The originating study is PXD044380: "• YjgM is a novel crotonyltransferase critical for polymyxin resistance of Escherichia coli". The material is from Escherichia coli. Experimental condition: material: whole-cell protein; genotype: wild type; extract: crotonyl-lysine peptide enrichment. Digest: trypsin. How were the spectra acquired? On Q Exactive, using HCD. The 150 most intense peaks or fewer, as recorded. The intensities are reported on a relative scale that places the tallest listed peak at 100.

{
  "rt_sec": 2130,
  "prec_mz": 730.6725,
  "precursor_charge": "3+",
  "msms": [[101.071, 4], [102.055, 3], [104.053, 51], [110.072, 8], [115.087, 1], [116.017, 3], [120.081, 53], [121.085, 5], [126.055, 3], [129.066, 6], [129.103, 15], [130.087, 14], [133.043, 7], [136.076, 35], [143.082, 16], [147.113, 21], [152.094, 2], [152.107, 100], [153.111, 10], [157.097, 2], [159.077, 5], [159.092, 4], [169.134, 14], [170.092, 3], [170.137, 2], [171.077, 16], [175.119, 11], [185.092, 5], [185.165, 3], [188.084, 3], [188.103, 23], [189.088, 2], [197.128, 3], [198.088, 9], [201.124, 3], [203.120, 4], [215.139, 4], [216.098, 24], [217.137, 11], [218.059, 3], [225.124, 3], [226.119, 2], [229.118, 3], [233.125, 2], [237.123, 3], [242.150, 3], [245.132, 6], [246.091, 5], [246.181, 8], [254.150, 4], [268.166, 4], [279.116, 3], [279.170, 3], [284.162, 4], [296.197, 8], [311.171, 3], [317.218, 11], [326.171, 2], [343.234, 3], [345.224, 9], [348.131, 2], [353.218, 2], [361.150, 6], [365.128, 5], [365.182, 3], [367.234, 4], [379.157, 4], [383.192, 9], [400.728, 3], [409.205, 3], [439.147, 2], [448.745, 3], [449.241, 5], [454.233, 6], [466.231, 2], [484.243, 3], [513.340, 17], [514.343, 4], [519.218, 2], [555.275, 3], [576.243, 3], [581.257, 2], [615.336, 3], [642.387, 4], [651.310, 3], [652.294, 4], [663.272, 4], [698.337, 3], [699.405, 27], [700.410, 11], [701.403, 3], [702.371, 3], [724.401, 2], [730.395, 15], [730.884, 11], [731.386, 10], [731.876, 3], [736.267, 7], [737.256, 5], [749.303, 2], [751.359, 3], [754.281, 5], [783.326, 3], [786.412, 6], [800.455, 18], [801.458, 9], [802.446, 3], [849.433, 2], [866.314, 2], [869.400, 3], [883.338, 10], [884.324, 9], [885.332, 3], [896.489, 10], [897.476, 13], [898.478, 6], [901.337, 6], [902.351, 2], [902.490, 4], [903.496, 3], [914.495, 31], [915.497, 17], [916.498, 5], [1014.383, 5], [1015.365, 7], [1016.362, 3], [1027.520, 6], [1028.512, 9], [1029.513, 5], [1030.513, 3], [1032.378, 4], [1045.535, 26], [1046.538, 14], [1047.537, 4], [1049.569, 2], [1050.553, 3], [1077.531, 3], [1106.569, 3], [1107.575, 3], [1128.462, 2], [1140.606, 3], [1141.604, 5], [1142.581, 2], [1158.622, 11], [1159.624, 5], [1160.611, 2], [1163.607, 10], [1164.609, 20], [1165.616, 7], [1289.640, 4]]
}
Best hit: NTYGTGC[Carbamidomethyl]FMLMNTGEK[Crotonyl]AVK
Match confidence: very high, 99%
Not ruled out: none close
Chemical formula: C94H148N24O30S3
Calculated monoisotopic mass: 2188.9955 Da
Share of listed intensity explained: 61%
Bonds covered: 14 of 18
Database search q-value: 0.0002
Source protein: Glycerol kinase (glpK, P0A6F4)
Location: 264-282
Species: Escherichia coli
Order taken from the database: N1-T2, G4-C7
Peaks accounted for: 147.11 [y1 +K] | 246.18 [y2 +V] | 317.22 [y3 +A] | 513.34 [y4 +K[Crotonyl]] | 642.39 [y5 +E] | 699.41 [y6 +G] | 800.46 [y7 +T] | 400.73 [y7++] | 914.50 [y8 +N] | 1045.54 [y9 +M] | 1158.62 [y10 +L] | 1289.64 [y11 +M] | 216.10 [b2 +NT] | 379.16 [b3 +Y] | 754.28 [b7] | 901.34 [b8 +F] | 1032.38 [b9 +M] | 129.10 [y1-H2O] | 130.09 [y1-NH3] | 896.49 [y8-H2O] | 897.48 [y8-NH3] | 448.75 [y8-H2O++] | 449.24 [y8-NH3++] | 1027.52 [y9-H2O] | 1028.51 [y9-NH3] | 1140.61 [y10-H2O] | 1141.60 [y10-NH3] | 869.40 [y15-NH3++] | 198.09 [b2-H2O] | 361.15 [b3-H2O] | 519.22 [b5-H2O] | 576.24 [b6-H2O] | 736.27 [b7-H2O] | 737.26 [b7-NH3] | 883.34 [b8-H2O] | 884.32 [b8-NH3] | 1014.38 [b9-H2O] | 1015.37 [b9-NH3] | 1128.46 [b10-NH3] | 188.10 [a2] | 159.08 [int(GT)] | 217.14 [int(ML-CO)] | 218.06 [int(GC[Carbamidomethyl])] | 245.13 [int(ML)] | 246.09 [int(MN)] | 268.17 [int(K[Crotonyl]A)] | 279.12 [int(FM)] | 326.17 [int(EK[Crotonyl])] | 365.13 [int(GC[Carbamidomethyl]F)] | 365.18 [int(GEK[Crotonyl]-H2O)] | 367.23 [int(K[Crotonyl]AV)] | 383.19 [int(GEK[Crotonyl])] | 439.15 [int(C[Carbamidomethyl]FM)] | 454.23 [int(GEK[Crotonyl]A)] | 484.24 [int(TGEK[Crotonyl])] | 102.06 [E immonium] | 104.05 [M immonium] | 120.08 [F immonium] | 133.04 [C(cam) immonium] | 136.08 [Y immonium] | 121.09 [F immonium iso1] | 514.34 [y4 iso1] | 700.41 [y6 iso1] | 801.46 [y7 iso1] | 885.33 [b8-NH3 iso1] | 898.48 [y8-NH3 iso1] | 915.50 [y8 iso1] | 916.50 [y8 iso2] | 1016.36 [b9-NH3 iso1] | 1029.51 [y9-NH3 iso1] | 1030.51 [y9-NH3 iso2] | 1046.54 [y9 iso1] | 1047.54 [y9 iso2] | 1159.62 [y10 iso1]